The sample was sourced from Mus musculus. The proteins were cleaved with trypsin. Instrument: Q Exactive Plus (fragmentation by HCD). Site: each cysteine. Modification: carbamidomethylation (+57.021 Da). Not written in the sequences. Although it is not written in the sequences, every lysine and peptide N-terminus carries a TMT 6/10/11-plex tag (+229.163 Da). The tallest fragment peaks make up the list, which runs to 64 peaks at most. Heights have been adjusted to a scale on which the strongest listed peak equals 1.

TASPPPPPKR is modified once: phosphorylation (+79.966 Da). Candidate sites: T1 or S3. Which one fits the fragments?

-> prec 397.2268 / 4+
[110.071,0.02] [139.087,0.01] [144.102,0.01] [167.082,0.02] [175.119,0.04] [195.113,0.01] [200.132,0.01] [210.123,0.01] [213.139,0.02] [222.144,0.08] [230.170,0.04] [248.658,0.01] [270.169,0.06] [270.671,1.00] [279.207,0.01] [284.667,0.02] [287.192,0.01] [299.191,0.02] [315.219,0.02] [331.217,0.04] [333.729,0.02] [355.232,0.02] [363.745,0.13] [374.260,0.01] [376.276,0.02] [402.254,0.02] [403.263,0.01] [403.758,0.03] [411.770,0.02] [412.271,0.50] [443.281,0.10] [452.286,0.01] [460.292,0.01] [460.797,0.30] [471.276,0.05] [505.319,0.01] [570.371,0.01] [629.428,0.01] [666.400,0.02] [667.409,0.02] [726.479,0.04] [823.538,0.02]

S3 is the modified position, so the peptide reads TAS[+79.9663]PPPPPKR. The observation of b1 at 331.217 and b2 at 402.254 is consistent with S3 and inconsistent with T1.

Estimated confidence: 0.99
Identified fragments:
175.119	y1
629.428	y3
315.219	y3^2
726.479	y4
363.745	y4^2
823.538	y5
412.271	y5^2
460.797	y6^2
331.217	b1
402.254	b2
355.232	y4-NH3^2
403.758	y5-NH3^2
452.286	y6-NH3^2
471.276	b3-H3PO4
374.260	a2
195.113	int PP
230.170	cleaved tag